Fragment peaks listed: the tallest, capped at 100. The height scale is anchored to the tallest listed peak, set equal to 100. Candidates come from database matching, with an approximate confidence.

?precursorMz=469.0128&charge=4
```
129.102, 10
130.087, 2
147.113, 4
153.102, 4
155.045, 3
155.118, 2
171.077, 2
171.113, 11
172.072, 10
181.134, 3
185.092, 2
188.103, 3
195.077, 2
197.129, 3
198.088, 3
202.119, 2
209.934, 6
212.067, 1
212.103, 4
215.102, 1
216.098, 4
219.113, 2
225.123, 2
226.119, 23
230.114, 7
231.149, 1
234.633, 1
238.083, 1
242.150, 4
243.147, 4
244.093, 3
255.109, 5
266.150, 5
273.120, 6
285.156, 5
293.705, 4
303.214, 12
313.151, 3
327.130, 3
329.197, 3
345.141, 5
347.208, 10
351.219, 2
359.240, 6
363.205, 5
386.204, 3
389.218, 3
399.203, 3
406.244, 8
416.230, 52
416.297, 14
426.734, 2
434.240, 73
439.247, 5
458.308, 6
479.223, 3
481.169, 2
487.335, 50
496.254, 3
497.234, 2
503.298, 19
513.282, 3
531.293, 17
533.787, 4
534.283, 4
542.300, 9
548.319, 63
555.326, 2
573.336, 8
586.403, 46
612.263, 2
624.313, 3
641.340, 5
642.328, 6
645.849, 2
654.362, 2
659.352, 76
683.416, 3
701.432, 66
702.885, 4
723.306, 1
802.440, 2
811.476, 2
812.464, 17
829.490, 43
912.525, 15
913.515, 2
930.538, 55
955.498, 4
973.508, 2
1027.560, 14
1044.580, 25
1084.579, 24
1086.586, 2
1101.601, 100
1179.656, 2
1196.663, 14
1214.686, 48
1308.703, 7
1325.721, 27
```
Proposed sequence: KFASPQLGNTQDVALRK (very high, 99%)
Modified residues: none | Formula: C82H137N25O25 | Calculated monoisotopic mass: 1872.0217 Da | Precursor error: +0.2 ppm | Intensity explained: 83% | Bond coverage: 14 of 16 | Protein: ABC uptake transporter, substrate-binding protein (NVIE_024150, A0A060HND3) | Neutral mass: 1872.022 Da | Order not shown by the fragments: K1-A3
Assignments: 147.113 y1+ +K, 303.214 y2+ +R, 416.297 y3+ +L, 487.335 y4+ +A, 586.403 y5+ +V, 293.705 y5++, 701.432 y6+ +D, 351.219 y6++, 829.490 y7+ +Q, 930.538 y8+ +T, 1044.580 y9+ +N, 1101.601 y10+ +G, 1214.686 y11+ +L, 347.208 b3+ +KFA, 434.240 b4+ +S, 531.293 b5+ +P, 266.150 b5++, 659.352 b6+ +Q, 129.102 y1-H2O+, 130.087 y1-NH3+, 683.416 y6-H2O+, 811.476 y7-H2O+, 812.464 y7-NH3+, 406.244 y7-H2O++, 912.525 y8-H2O+, 913.515 y8-NH3+, 1027.560 y9-NH3+, 1084.579 y10-NH3+, 542.300 y10-H2O++, 1325.721 y12-NH3+, 329.197 b3-H2O+, 416.230 b4-H2O+, 513.282 b5-H2O+, 641.340 b6-H2O+, 642.328 b6-NH3+, 503.298 a5+, 171.113 internal LG, 172.072 internal GN, 185.092 internal SP, 188.103 internal NT-CO, 198.088 internal NT-H2O, 202.119 internal TQ-CO, 212.103 internal TQ-H2O, 215.102 internal DV, 216.098 internal NT, 219.113 internal FA, 226.119 internal PQ, 230.114 internal TQ, 242.150 internal QL, 244.093 internal QD, 255.109 internal GNT-H2O, 273.120 internal GNT, 285.156 internal LGN, 313.151 internal SPQ, 327.130 internal TQD-H2O, 345.141 internal TQD, 386.204 internal LGNT

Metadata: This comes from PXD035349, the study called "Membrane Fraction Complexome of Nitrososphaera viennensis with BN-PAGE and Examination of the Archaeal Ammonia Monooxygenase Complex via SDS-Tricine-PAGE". This sample is of Nitrososphaera viennensis EN76 origin. Sample conditions: strain: EN76; material: membrane fraction; medium: freshwater medium with ammonium chloride and pyruvate; setting: continuous bioreactor culture; extract: n-dodecyl-beta-D-maltoside solubilised membrane proteins, gel bands. The digestion used trypsin. Acquired on Q Exactive HF. Peaks come from MaxQuant's processed lists, in which most multiply charged fragments are given as 1+.